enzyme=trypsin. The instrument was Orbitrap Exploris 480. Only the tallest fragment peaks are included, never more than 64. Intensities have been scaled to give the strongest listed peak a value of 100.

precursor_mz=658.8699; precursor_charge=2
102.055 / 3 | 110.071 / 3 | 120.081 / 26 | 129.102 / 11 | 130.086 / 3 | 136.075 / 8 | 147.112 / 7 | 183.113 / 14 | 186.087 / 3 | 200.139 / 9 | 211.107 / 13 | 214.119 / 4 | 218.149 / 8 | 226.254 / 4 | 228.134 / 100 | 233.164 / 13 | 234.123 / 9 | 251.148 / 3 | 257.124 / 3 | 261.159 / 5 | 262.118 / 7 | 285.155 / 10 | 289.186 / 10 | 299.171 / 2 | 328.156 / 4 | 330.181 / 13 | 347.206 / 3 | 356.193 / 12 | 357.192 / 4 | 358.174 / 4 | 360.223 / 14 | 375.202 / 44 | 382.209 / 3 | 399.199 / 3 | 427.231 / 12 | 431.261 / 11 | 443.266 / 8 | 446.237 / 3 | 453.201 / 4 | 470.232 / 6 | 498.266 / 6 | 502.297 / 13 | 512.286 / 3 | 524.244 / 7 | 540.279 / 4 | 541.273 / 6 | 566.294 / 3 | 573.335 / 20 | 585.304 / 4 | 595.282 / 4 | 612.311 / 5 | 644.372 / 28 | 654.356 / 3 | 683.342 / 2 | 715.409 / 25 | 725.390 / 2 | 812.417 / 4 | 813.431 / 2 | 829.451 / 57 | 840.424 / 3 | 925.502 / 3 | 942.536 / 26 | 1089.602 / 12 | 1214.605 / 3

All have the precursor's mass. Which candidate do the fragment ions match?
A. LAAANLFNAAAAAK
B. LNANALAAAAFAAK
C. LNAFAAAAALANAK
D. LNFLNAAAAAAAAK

Answer: D
In terms of matched b and y ions, the counts are 7 for A, 6 for B, 6 for C and 14 for D.

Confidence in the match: near certain
Assigned peaks: 228.13 = b2, 829.45 = y10, 375.20 = b3, 644.37 = y8, 942.54 = y11, 120.08 = F immonium, 715.41 = y9, 573.34 = y7, 360.22 = y4, 211.11 = b2-NH3, 502.30 = y6, 233.16 = FL-CO internal, 1089.60 = y12, 431.26 = y5, 129.10 = y1-H2O, 289.19 = y3, 285.16 = AAAA internal, 234.12 = NF-CO internal, 200.14 = a2, 218.15 = y2, 262.12 = NF internal, 147.11 = y1, 261.16 = FL internal, 357.19 = b3-H2O, 214.12 = AAA internal, 358.17 = b3-NH3, 585.30 = b5-NH3, 257.12 = NAA internal, 186.09 = NA internal, 925.50 = y11-NH3, 130.09 = y1-NH3, 347.21 = a3, 446.24 = FLNA internal, 299.17 = LNA internal